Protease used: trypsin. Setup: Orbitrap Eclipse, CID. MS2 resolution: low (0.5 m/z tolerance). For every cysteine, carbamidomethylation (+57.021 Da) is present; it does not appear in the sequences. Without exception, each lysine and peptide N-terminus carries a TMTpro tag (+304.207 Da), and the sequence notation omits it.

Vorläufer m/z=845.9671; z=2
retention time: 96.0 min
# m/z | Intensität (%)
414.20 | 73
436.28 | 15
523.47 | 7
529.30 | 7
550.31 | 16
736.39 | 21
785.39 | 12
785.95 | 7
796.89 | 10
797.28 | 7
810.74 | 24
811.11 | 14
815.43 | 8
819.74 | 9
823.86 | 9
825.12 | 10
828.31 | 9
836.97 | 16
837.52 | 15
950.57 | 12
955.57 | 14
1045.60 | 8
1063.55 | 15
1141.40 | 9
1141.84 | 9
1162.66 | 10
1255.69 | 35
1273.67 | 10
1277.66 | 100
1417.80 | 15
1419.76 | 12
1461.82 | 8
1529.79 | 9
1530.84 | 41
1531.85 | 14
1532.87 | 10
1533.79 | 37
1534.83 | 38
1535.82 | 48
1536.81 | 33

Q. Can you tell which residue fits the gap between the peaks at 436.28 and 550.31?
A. Delta = 114.03; match: asparagine (N) (residue mass 114.04).

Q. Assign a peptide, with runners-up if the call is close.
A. MNWLTIVDAAPR (prob. 99%)

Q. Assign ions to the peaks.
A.
414.20,y4
436.28,b1
529.30,y5
550.31,b2
736.39,b3
836.97,precursor-H2O++
950.57,b5
955.57,y9
1045.60,b6-H2O
1063.55,b6
1141.84,y10
1162.66,b7
1255.69,y11
1277.66,b8
1419.76,b10

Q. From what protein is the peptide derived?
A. ABC-type dipeptide transport system, periplasmic component (KY5_2634, A0A291Q7R3), residues 253 to 264.

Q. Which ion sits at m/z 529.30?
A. m/z 529.30 is identified as y5, representing the last 5 residues (DAAPR), charge 1+.

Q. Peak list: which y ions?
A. y4, y5, y9, y10 and y11.